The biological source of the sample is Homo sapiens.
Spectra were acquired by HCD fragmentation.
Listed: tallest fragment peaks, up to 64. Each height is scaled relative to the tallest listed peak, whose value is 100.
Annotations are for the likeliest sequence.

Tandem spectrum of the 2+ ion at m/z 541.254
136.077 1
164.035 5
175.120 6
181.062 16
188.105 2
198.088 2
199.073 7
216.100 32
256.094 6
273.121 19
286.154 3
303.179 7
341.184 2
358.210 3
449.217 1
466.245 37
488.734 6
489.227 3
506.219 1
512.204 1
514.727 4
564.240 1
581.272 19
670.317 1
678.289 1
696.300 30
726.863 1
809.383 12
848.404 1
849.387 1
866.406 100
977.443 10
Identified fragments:
* 136.08 = imm Y
* 175.12 = y1
* 188.11 = a2
* 198.09 = b2-H2O
* 199.07 = b2-NH3
* 216.10 = b2
* 256.09 = b3-NH3
* 273.12 = b3
* 286.15 = y3-NH3
* 303.18 = y3
* 449.22 = y4-NH3
* 466.25 = y4
* 488.73 = y9-H2O++
* 489.23 = y9-NH3++
* 564.24 = y5-NH3
* 581.27 = y5
* 678.29 = y6-H2O
* 696.30 = y6
* 809.38 = y7
* 849.39 = y8-NH3
* 866.41 = y8
* 977.44 = y9-NH3
Possible identities:
1) SQGLDDYGAR (99%)
Modified residues: none
Molecular formula: C44H68N14O18
Protein match: BAR/IMD domain-containing adapter protein 2 (BAIAP2, Q9UQB8)
Protein positions: 499-508
Species: Homo sapiens
Residues the ladder does not order: S1-Q2, G8-A9